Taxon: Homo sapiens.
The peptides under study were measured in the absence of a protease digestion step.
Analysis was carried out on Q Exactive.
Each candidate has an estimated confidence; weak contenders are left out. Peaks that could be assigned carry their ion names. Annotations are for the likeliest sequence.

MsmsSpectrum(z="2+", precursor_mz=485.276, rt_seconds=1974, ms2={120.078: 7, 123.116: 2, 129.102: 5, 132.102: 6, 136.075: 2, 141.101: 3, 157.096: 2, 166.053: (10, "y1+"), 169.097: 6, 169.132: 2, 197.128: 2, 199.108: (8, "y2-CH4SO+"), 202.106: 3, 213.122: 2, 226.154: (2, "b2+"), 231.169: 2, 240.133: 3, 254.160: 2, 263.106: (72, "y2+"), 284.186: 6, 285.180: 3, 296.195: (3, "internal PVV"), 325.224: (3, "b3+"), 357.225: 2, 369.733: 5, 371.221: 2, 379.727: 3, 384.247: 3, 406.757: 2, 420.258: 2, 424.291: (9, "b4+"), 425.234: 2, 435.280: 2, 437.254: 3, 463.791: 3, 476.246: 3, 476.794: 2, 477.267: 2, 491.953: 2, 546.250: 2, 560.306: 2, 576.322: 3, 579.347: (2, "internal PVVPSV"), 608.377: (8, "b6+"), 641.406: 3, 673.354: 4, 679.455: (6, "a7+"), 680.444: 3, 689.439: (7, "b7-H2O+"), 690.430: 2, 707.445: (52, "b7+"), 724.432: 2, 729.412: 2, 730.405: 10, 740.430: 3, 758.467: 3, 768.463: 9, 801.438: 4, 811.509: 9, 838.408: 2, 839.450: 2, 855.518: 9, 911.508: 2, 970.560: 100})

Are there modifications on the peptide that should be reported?
Yes, oxidation on M9.

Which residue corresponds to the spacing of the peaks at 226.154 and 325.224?
Difference 99.070, in line with valine (V) (residue mass 99.068).

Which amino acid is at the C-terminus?
Methionine, written M.

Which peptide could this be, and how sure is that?
KPVVPSVPM(ox) (99%)

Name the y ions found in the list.
y1 and y2.

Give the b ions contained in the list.
b2, b3, b4, b6 and b7.

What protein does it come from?
Death-inducer obliterator 1 (DIDO1, Q9BTC0), residues 640 to 648.

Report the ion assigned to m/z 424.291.
The annotation at m/z 424.291 is b4+, which stands for the first 4 residues (KPVV), charge 1+.